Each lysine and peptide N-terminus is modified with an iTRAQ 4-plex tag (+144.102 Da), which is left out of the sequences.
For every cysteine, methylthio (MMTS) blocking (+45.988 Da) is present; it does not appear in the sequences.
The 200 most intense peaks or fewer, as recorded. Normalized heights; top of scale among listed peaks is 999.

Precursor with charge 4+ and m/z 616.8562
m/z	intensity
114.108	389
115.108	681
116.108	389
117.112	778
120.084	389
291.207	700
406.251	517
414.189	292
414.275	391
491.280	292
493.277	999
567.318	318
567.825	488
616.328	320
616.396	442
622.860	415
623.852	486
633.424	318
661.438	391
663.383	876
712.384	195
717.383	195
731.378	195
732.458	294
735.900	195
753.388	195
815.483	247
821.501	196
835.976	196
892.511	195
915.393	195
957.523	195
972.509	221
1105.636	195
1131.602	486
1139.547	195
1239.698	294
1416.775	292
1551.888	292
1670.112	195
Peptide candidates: {"KLMATEGNLILSELGLSDK": 0.90}
Modifications: only the fixed ones; Elemental formula: C100[13C]9H190N25[15N]3O33S; Calculated mass: 2463.3984 Da; Error: -1.1 ppm; Bond coverage: 8 of 18; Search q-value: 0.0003; Residues the ladder does not order: K1-M3, T5-N8, L11-L14, G15-L16, D18-K19
Peak identities: 114.108 (reporter ion), 115.108 (reporter ion), 116.108 (reporter ion), 117.112 (reporter ion), 406.251 (y2), 493.277 (y3), 567.318 (b8++), 623.852 (b9++), 633.424 (a3), 661.438 (b3), 663.383 (y5), 732.458 (b4), 835.976 (b13-H2O++), 892.511 (b14-H2O++), 1105.636 (y9)

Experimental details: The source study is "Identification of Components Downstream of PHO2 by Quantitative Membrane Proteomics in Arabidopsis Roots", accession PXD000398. Taxonomy: Arabidopsis thaliana. Sample conditions: material: root; fraction: SCX fraction 48. Enzyme used for proteolysis: trypsin. Spectrometer: TripleTOF 5600.